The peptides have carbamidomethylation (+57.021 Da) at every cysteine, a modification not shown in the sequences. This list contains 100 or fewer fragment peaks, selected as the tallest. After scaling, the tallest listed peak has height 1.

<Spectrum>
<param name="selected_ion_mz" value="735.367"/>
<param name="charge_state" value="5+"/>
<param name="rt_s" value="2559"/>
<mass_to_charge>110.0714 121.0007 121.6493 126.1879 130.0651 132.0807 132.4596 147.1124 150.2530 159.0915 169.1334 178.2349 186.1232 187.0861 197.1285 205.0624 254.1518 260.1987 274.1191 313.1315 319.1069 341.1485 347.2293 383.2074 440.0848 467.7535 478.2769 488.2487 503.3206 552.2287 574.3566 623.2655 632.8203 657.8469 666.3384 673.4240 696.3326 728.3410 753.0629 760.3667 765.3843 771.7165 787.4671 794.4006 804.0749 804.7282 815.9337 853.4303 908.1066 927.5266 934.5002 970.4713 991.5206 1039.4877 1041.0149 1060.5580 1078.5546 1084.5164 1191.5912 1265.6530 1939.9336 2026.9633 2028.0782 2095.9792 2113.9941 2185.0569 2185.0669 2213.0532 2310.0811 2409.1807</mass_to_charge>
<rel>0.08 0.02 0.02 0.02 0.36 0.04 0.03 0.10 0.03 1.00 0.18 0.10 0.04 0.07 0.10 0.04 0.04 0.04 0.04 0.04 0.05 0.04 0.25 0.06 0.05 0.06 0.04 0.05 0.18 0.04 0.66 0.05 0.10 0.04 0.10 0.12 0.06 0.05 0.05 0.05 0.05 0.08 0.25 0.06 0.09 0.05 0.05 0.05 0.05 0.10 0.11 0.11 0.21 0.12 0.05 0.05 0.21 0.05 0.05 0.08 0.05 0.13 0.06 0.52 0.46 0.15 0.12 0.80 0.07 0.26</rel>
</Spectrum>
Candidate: LGVHALSCHGWILGEHGDSSVPVWSGM[+15.9949]NVAGVSLK (0.99)
PTMs: oxidation on M27; Chemical formula: C162H250N46O48S2; Explained intensity: 75%; Bonds covered: 19 of 34; Observed mass: 3671.799 Da; Residues the ladder does not order: L1-A5, L6-H9, G10-I12, L13-D18, G31-V32
Matched peaks: 147.1124 is y1+, 260.1987 is y2+, 347.2293 is y3+, 503.3206 is y5+, 574.3566 is y6+, 673.4240 is y7+, 787.4671 is y8+, 934.5002 is y9+, 467.7535 is y9++, 991.5206 is y10+, 1078.5546 is y11+, 632.8203 is y12++, 478.2769 is b5+, 488.2487 is b9++, 666.3384 is b12++, 1939.9336 is b18+, 970.4713 is b18++, 2026.9633 is b19+, 2113.9941 is b20+, 2213.0532 is b21+, 2310.0811 is b22+, 2409.1807 is b23+, 927.5266 is y10-CH4SO+, 1060.5580 is y11-H2O+, 2095.9792 is b20-H2O+, 2185.0569 is a21+, 169.1334 is internal-VP-CO, 197.1285 is internal-VP, 205.0624 is internal-GM[+15.9949], 274.1191 is internal-WS, 319.1069 is internal-GM[+15.9949]N, 383.2074 is internal-PVW, 110.0714 is H immonium, 159.0915 is W immonium

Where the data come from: Experimental condition: material: bovine serum albumin protein. Peptides were generated by digestion with trypsin. The spectra were recorded with HCD fragmentation.